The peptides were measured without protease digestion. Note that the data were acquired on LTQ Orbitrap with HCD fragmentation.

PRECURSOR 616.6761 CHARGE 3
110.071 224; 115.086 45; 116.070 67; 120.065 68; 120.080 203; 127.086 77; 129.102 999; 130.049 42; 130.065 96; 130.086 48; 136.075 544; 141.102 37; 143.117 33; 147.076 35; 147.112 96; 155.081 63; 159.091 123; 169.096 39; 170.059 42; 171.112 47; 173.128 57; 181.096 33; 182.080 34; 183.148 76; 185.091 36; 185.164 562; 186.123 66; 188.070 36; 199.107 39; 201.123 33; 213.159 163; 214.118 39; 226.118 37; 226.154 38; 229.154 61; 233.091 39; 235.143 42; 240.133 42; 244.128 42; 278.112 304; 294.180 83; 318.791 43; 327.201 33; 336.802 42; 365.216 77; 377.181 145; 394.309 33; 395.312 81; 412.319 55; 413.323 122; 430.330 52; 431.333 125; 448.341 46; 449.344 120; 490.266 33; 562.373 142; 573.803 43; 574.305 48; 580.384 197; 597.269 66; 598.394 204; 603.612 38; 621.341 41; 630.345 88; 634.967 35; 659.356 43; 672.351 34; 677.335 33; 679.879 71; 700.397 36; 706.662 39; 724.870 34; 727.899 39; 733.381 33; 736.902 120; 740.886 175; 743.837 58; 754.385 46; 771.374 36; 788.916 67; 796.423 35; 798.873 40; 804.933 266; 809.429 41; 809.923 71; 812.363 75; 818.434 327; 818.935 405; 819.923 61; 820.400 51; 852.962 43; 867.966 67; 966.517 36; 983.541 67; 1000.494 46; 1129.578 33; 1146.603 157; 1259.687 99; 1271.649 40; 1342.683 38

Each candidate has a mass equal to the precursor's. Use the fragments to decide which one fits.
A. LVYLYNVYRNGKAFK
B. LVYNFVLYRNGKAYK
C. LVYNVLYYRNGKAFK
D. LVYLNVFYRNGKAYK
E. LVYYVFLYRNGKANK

C (LVYNVLYYRNGKAFK). The b and y ion matches total 8 for A, 7 for B, 14 for C, 7 for D and 5 for E.

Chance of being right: 99%
Identified fragments:
129.102 y(1)-H2O
185.164 a(2)
136.075 imm(Y)
818.935 y(13)^2+ isotope
818.434 y(13)^2+
120.080 imm(F)
213.159 b(2)
1146.603 y(9)
377.181 VYN internal
736.902 y(12)^2+
1259.687 y(10)
147.112 y(1)
630.345 y(10)^2+
294.180 y(2)
365.216 y(3)
679.879 y(11)^2+
809.923 y(13)-NH3^2+
867.966 y(14)^2+
983.541 y(8)
574.305 y(9)^2+ isotope
130.086 y(1)-NH3
573.803 y(9)^2+
966.517 y(8)-NH3
1129.578 y(9)-NH3
490.266 b(4)
327.201 NVL internal